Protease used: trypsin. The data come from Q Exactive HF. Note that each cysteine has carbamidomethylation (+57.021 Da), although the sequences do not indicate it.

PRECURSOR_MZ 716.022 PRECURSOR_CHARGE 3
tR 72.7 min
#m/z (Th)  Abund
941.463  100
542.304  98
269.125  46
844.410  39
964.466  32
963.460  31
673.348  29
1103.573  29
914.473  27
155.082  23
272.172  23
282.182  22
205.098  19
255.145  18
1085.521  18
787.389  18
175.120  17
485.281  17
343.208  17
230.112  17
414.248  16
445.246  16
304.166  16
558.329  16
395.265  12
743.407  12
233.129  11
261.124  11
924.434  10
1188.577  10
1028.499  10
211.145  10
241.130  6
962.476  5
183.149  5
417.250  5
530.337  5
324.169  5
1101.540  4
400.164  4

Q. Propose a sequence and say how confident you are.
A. YPLALGQGNFGSPGNMGAAAPR, confident

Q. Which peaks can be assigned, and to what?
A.
155.08  PG internal
175.12  y1
183.15  PL-CO internal
205.10  FG internal
211.15  PL internal
233.13  a2
255.15  y2-NH3
261.12  b2
269.13  PGN internal
272.17  y2
282.18  PLA internal
343.21  y3
395.27  PLAL internal
400.16  PGNM internal
414.25  y4
417.25  a4
445.25  b4
485.28  y5
530.34  a5
542.30  y6
558.33  b5
673.35  y7
743.41  b7
787.39  y8
844.41  y9
914.47  b9
924.43  y10-NH3
941.46  y10
1028.50  y11
1085.52  y12
1101.54  b11-NH3
1188.58  b12-NH3

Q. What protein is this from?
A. DNA gyrase subunit A (gyrA, A0ACD4B600, Microbacterium maritypicum), residues 108 to 129.

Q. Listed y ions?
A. y1, y2, y3, y4, y5, y6, y7, y8, y9, y10, y11 and y12.

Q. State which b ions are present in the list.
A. b2, b4, b5, b7 and b9.